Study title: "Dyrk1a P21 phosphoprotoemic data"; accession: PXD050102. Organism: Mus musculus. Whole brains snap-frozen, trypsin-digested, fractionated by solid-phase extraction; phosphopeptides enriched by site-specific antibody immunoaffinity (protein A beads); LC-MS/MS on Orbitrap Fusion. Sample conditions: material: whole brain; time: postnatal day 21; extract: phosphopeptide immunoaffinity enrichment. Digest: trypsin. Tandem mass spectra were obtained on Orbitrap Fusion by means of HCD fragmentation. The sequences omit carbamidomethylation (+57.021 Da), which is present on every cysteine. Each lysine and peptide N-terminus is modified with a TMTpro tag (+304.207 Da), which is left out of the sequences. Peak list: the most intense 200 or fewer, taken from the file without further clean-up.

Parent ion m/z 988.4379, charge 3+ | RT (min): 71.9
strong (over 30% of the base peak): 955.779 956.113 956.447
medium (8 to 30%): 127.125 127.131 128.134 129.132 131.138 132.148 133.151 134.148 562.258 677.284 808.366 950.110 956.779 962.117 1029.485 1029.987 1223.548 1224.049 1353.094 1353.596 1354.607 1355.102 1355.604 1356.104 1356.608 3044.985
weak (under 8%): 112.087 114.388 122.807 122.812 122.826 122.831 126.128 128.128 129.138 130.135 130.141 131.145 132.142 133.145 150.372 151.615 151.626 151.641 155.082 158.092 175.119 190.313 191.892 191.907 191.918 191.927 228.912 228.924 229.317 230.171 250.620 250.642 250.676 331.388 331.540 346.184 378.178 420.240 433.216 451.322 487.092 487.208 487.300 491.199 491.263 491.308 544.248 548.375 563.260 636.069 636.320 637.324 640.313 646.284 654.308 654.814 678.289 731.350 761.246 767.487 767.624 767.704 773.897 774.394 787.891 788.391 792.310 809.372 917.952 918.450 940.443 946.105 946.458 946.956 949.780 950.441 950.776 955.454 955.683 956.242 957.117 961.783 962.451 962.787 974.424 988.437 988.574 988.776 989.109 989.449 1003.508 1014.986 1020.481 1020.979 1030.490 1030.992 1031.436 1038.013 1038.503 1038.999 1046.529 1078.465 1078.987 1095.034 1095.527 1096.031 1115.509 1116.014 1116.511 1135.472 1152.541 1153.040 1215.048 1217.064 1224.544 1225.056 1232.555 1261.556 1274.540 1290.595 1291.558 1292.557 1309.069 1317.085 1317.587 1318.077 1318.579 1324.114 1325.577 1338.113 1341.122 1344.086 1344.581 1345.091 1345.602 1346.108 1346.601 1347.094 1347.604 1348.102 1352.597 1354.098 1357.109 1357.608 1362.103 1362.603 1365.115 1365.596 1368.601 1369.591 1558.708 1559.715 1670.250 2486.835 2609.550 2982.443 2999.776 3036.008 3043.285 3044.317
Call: DSEGDSQGARPGLPYGLS(+79.97)DDESGGGR [confident]
Modified residues: phosphorylation on S18; Theoretical neutral mass: 2962.2903 Da; Precursor error: +0.5 ppm; Matched intensity: 65%; Backbone bonds with an ion: 14 of 25; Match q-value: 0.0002; Source protein: Zinc finger protein 513 (Znf513, Q6PD29); Location: 68-93; Organism: Mus musculus; Precursor neutral mass: 2962.292 Da; Order not shown by the fragments: S2-E3, G4-D5, S6-R10, P11-G12, P14-Y15, L17-S18
Interpreted peaks: imm(R-NH3) = 112.09, tag reporter = 126.13, tag reporter = 127.13, tag reporter = 127.13, tag reporter = 128.13, tag reporter = 128.13, tag reporter = 129.13, tag reporter = 129.14, tag reporter = 130.14, tag reporter = 130.14, tag reporter = 131.14, tag reporter = 131.15, tag reporter = 132.14, tag reporter = 132.15, tag reporter = 133.15, tag reporter = 133.15, tag reporter = 134.15, PG internal = 155.08, y_1-NH3 = 158.09, y_1 = 175.12, y_4 = 346.18, b_1 = 420.24, y_5 = 433.22, y_6-H2O = 544.25, y_6 = 562.26, y_6 13C = 563.26, b_3 = 636.32, b_3 13C = 637.32, y_13-H3PO4(2+) = 646.28, b_10(2+) = 654.31, b_10(2+) 13C = 654.81, y_7 = 677.28, y_7 13C = 678.29, b_12(2+) = 731.35, b_13(2+) = 787.89, b_13(2+) 13C = 788.39, y_8 = 792.31, b_5 = 808.37, b_5 13C = 809.37, b_15(2+) = 917.95, b_15(2+) 13C = 918.45, b_16(2+) = 946.46, b_16(2+) 13C = 946.96, precursor-H3PO4(3+) = 955.78, precursor-H3PO4(3+) 13C = 956.11, precursor-H3PO4(3+) 13C2 = 956.45, precursor-H3PO4(3+) 13C3 = 956.78, y_10-H3PO4 = 974.42, precursor(3+) = 988.44, precursor(3+) 13C = 988.78, precursor(3+) 13C2 = 989.11, precursor(3+) 13C3 = 989.45, y_21-H3PO4(2+) = 1029.49, y_21-H3PO4(2+) 13C = 1029.99, y_21-H3PO4(2+) 13C2 = 1030.49, y_21-H3PO4(2+) 13C3 = 1030.99, y_11-H3PO4 = 1031.44, y_21(2+) = 1078.47, b_19-H3PO4(2+) = 1095.03, b_19-H3PO4(2+) 13C = 1095.53, b_19-H3PO4(2+) 13C2 = 1096.03, y_23-H3PO4(2+) = 1115.51, y_23-H3PO4(2+) 13C = 1116.01, y_23-H3PO4(2+) 13C2 = 1116.51, b_20-H3PO4(2+) = 1152.54, b_20-H3PO4(2+) 13C = 1153.04, b_21-H3PO4(2+) = 1217.06, y_25-H3PO4(2+) = 1223.55, y_25-H3PO4(2+) 13C = 1224.05, y_25-H3PO4(2+) 13C2 = 1224.54, y_25-H3PO4(2+) 13C3 = 1225.06, b_10-NH3 = 1290.60, y_13-H3PO4 = 1291.56, y_13-H3PO4 13C = 1292.56, b_24-H3PO4(2+) = 1317.59, b_24-H3PO4(2+) 13C = 1318.08, b_24-H3PO4(2+) 13C2 = 1318.58, y_16-H3PO4 = 1558.71, y_16-H3PO4 13C = 1559.72